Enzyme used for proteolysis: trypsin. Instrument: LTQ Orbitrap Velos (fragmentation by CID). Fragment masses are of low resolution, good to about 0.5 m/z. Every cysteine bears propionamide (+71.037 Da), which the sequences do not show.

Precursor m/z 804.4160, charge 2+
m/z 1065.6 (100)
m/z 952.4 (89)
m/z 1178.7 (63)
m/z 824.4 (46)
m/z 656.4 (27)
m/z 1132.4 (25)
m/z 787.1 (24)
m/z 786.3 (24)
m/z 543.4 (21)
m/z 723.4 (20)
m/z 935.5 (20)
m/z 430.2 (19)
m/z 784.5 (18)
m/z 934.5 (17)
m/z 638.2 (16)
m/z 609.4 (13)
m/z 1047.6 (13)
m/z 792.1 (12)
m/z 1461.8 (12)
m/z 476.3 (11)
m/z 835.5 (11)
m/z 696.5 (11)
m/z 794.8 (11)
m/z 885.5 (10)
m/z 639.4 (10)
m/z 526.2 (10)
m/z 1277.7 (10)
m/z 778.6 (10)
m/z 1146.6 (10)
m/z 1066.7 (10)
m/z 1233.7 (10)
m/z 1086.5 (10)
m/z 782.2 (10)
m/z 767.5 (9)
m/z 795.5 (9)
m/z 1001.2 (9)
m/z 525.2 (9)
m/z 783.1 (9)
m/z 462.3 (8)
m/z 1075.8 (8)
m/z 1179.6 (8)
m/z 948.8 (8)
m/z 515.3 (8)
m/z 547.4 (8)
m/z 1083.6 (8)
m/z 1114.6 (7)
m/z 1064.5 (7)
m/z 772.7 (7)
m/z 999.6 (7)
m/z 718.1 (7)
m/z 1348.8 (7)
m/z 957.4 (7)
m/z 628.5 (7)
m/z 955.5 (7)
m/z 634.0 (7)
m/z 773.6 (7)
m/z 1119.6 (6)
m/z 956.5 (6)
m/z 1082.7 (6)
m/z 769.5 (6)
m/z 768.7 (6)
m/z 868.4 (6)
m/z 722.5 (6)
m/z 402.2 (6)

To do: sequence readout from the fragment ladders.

The precursor m/z of 804.4160 at charge 2+ translates to a neutral mass of 1606.817 Da.

y series read C-terminus first; origin at water plus a proton (19.018):
y? 462.3: +443.3 = a gap that this step does not resolve
y? 609.4: +147.1 = F
y? 723.4: +114.0 = N
y? 824.4: +101.0 = T
y? 952.4: +128.0 = K/Q
y? 1065.6: +113.2 = L/I
y? 1178.7: +113.1 = L/I
y? 1277.7: +99.0 = V
Delta (MH+ - last y): 330.1 = a gap that may be C(+71.04) + R (this step gives no order)

b ladder, starting at 1.007 for a proton, read from the N-terminus:
b? 430.2: +429.2 = a gap that this step does not resolve
b? 543.4: +113.2 = L/I
b? 656.4: +113.0 = L/I
b? 784.5: +128.1 = K/Q
b? 885.5: +101.0 = T
b? 999.6: +114.1 = N
b? 1146.6: +147.0 = F
b? 1233.7: +87.1 = S
b? 1348.8: +115.1 = D
b? 1461.8: +113.0 = L/I
What remains between the final b ion and the whole peptide (MH+, less water)? 128.0 = K/Q

That gives [330.1 Da]VLL(K/Q)TNFSDL(K/Q); these steps do not settle the rest. Leu and Ile weigh the same, so both are written L.

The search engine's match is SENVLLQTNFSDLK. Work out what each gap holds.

330.1 = SEN (calculated 330.118)
The peptide's calculated mass is 1606.820 Da.

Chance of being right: 99%
What each peak is: 402.2 -> a4, 430.2 -> b4, 462.3 -> y4, 515.3 -> a5, 525.2 -> b5-H2O, 526.2 -> b5-NH3, 543.4 -> b5, 609.4 -> y5, 628.5 -> a6, 656.4 -> b6, 696.5 -> y12++, 723.4 -> y6, 767.5 -> b7-NH3, 784.5 -> b7, 824.4 -> y7, 868.4 -> b8-NH3, 885.5 -> b8, 934.5 -> y8-H2O, 935.5 -> y8-NH3, 952.4 -> y8, 999.6 -> b9, 1047.6 -> y9-H2O, 1065.6 -> y9, 1066.7 -> y9 M+1, 1146.6 -> b10, 1178.7 -> y10, 1179.6 -> y10 M+1, 1233.7 -> b11, 1277.7 -> y11, 1348.8 -> b12, 1461.8 -> b13